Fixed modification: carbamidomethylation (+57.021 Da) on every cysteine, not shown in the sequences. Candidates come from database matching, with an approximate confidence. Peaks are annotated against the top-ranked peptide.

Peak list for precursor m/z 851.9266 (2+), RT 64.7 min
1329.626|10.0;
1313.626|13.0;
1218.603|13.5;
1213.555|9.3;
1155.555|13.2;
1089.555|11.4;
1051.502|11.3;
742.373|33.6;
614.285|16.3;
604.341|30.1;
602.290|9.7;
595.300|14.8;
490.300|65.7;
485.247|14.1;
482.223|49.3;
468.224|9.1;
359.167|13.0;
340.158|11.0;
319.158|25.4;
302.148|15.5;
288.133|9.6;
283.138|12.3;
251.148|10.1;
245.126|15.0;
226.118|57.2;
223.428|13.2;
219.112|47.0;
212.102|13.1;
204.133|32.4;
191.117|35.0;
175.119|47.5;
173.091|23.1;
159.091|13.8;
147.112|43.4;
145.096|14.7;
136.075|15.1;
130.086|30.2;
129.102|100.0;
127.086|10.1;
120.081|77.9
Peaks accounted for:
y1 +K 147.112
y4 +PFV 490.300
y5 +N 604.341
y10 1218.603
b5 485.247
b6 +E 614.285
b11 1213.555
y1-H2O 129.102
y1-NH3 130.086
b4-NH3 340.158
internal NPF 359.167
imm F 120.081
imm W 159.091
Interpretation: GGNKQEDAWINPFVK (confidence 0.90)
Mods: none | Monoisotopic mass: 1701.8475 Da | Matched intensity: 43% | Bond coverage: 5 of 14 | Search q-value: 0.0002 | Protein: Trinucleotide repeat-containing gene 6A protein (Tnrc6a, Q3UHK8) | Protein positions: 1177-1191 | Measured neutral mass: 1701.839 Da
Probable second peptide in the scan: FATASADGQIFIYDGK [z=2] - y2 204.133, b2 219.112, y3 319.158, y4 482.223, y6 742.373, y10 1155.555, y12 1313.626

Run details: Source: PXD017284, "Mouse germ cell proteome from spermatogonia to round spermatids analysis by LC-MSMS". The sample derives from Mus musculus. Sample conditions: material: male germ cells; fraction: fraction 3. Cleavage enzyme: trypsin. Instrument and fragmentation method: Q Exactive HF, HCD.